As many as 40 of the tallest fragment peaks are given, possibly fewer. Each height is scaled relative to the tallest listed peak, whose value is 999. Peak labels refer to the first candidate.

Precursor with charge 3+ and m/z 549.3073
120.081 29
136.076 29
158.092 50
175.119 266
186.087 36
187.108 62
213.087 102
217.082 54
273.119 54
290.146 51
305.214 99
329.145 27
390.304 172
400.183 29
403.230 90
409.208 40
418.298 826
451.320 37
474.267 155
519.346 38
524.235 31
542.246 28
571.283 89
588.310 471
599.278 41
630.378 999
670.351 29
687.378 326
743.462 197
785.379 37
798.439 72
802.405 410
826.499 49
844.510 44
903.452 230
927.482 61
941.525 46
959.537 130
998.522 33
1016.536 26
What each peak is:
175.119,y1 +R
290.146,y2 +D
403.230,y3 +I
474.267,y4 +A
588.310,y5 +N
687.378,y6 +V
802.405,y7 +D
903.452,y8 +T
1016.536,y9 +L
418.298,b1 +(+304.21)-I
630.378,b3 +PD
743.462,b4 +L
844.510,b5 +T
959.537,b6 +D
158.092,y1-NH3
273.119,y2-NH3
571.283,y5-NH3
670.351,y6-NH3
785.379,y7-NH3
998.522,y9-H2O
826.499,b5-H2O
941.525,b6-H2O
390.304,a1
186.087,internal NA
213.087,internal PD
217.082,internal TD
329.145,internal DVN
400.183,internal DVNA
542.246,internal PDLTD
305.214,intact tag
Match: (+304.21)-IPDLTDVNAIDR - very high, 99%
Mods: a TMTpro tag on the N-terminus; Calculated monoisotopic mass: 1644.9007 Da; Precursor error: -0.4 ppm; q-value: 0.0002

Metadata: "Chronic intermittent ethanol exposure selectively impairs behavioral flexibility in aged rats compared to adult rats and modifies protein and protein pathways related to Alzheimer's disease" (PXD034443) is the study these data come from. Taxonomy: Rattus norvegicus. The sample: material: hippocampus; time: young adult (8 weeks old at start); tmt mix: ethanol gavage and water gavage rats; fraction: 22. Peptides were generated by digestion with trypsin. Data acquired on Q Exactive HF.